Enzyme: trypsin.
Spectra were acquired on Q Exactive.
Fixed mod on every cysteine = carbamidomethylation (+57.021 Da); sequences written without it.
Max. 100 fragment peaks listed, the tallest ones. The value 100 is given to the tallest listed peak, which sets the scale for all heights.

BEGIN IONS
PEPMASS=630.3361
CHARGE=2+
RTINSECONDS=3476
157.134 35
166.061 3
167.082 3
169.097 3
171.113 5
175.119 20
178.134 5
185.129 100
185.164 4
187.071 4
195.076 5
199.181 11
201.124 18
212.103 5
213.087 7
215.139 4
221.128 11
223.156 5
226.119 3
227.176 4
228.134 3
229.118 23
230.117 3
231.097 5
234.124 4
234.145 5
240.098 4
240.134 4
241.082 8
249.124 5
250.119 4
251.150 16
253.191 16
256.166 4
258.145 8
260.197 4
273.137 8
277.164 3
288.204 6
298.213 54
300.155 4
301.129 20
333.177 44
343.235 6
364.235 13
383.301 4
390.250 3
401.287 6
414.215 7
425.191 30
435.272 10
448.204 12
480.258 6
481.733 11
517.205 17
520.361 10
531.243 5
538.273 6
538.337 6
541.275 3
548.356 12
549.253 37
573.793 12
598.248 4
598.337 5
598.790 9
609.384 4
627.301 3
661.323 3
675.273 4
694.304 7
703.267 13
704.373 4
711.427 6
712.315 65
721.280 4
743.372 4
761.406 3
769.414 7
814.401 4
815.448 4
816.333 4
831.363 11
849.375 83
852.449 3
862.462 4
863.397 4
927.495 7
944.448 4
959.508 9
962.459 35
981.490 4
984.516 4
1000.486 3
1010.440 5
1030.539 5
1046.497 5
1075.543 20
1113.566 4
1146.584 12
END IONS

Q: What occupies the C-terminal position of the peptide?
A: Lysine, symbol K.

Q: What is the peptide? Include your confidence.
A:
1) IALLHYTDGEK (firm)

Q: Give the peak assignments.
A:
157.13 → a2
185.13 → b2
187.07 → int. GE
199.18 → int. LL-CO
223.16 → int. LH-CO
227.18 → int. LL
251.15 → int. LH
258.15 → y2-H2O
273.14 → int. HY-CO
298.21 → b3
301.13 → int. HY
333.18 → y3
364.24 → int. LLH
414.22 → int. LHY
425.19 → y7^2+
435.27 → int. ALLH
448.20 → y4
481.73 → y8^2+
517.21 → int. HYTD
520.36 → a5
531.24 → y5-H2O
538.27 → y9^2+
548.36 → b5
549.25 → y5
573.79 → y10^2+
694.30 → y6-H2O
711.43 → b6
712.32 → y6
831.36 → y7-H2O
849.38 → y7
927.50 → b8
944.45 → y8-H2O
962.46 → y8
984.52 → b9
1075.54 → y9
1113.57 → b10
1146.58 → y10

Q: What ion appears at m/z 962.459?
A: The identity of the m/z 962.459 peak is y8: the last 8 residues (LHYTDGEK), charge 1+.